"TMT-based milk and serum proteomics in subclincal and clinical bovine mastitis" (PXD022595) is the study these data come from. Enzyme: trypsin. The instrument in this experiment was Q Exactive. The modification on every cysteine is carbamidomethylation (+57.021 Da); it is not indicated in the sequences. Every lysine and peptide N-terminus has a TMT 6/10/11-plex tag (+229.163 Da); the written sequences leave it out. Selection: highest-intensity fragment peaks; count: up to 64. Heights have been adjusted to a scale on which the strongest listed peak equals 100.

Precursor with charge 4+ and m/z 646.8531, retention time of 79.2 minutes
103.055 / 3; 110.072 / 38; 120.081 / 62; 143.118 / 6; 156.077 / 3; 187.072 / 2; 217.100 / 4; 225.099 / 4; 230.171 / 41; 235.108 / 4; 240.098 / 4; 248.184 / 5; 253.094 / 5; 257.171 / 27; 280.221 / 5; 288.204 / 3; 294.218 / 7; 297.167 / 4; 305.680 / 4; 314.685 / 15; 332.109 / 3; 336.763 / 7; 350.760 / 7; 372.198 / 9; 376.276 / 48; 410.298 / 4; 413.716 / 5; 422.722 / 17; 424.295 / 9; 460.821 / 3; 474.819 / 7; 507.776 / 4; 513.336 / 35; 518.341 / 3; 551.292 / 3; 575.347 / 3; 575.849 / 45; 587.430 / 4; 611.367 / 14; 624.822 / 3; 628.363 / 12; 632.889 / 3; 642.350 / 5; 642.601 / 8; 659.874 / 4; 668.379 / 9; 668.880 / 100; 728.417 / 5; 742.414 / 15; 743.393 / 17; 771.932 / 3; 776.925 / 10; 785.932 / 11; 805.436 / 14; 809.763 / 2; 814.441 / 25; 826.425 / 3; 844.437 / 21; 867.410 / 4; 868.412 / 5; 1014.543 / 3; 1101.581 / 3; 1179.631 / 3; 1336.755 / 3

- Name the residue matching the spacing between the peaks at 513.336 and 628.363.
  Here the gap is 115.027, a match for aspartate (D) with its residue mass of 115.027.

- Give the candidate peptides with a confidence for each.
  KIFTSDADFSGITDDHK
Estimated probability: 99%

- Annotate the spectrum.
  110.072,Imm-H
120.081,Imm-F
187.072,internal DA
217.100,internal FS-H2O
225.099,internal DH-CO
230.171,whole tag
235.108,internal FS
253.094,internal DH
257.171,y2++
294.218,b1++
305.680,y3-H2O++
314.685,y3++
332.109,internal TDD
350.760,b2++
372.198,y4++
376.276,y1+
413.716,y5-H2O++
422.722,y5++
424.295,b3++
474.819,b4++
507.776,y7++
513.336,y2+
551.292,y8++
575.849,b6++
587.430,b1+
611.367,b7++
624.822,y9++
628.363,y3+
642.350,precursor-H2O++++
642.601,precursor-NH3++++
659.874,b8-H2O++
668.880,b8++
742.414,b9++
743.393,y4+
776.925,b10-H2O++
785.932,b10++
805.436,b11-H2O++
814.441,b11++
826.425,y5-H2O+
844.437,y5+
1014.543,y7+
1101.581,y8+
1336.755,b8+